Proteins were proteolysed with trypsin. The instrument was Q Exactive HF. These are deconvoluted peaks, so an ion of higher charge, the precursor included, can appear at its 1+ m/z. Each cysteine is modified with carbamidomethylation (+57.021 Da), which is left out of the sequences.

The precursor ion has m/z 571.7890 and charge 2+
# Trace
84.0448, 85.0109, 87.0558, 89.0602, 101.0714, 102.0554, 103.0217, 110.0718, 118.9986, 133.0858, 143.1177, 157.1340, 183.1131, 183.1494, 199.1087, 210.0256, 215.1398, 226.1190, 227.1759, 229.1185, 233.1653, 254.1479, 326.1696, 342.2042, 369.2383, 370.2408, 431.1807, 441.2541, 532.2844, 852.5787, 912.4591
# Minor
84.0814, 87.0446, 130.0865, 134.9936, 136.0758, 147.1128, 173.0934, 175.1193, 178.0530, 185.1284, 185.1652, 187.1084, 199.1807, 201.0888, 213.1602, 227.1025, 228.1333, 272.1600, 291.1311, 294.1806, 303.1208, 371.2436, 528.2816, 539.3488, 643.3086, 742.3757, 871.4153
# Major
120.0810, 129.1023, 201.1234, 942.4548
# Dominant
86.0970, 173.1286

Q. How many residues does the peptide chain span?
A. Length: 10 residues.

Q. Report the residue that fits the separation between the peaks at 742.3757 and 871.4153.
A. The residue matching the gap of 129.0396 is glutamate (E), residue mass 129.0426.

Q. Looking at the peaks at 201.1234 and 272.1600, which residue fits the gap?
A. gap=71.0366; residue=alanine (A); residue mass=71.0371

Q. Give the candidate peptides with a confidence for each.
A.
- SLAEVDSFFK: almost certain

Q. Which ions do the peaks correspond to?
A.
84.0448,imm. E-H2O
84.0814,imm. K-NH3
86.0970,imm. L/I
102.0554,imm. E
120.0810,imm. F
129.1023,y1-H2O
130.0865,y1-NH3
147.1128,y1
157.1340,internal-LA-CO
173.0934,internal-AE-CO
173.1286,a2
183.1131,b2-H2O
185.1284,internal-LA
201.0888,internal-AE
201.1234,b2
229.1185,internal-EV
254.1479,b3-H2O
272.1600,b3
294.1806,y2
441.2541,y3
528.2816,y4
643.3086,y5
742.3757,y6
871.4153,y7
942.4548,y8

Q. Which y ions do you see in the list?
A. y1, y2, y3, y4, y5, y6, y7 and y8.

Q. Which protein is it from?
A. U3 small nucleolar RNA-associated protein 22 (UTP22, P53254, Saccharomyces cerevisiae), residues 145 to 154.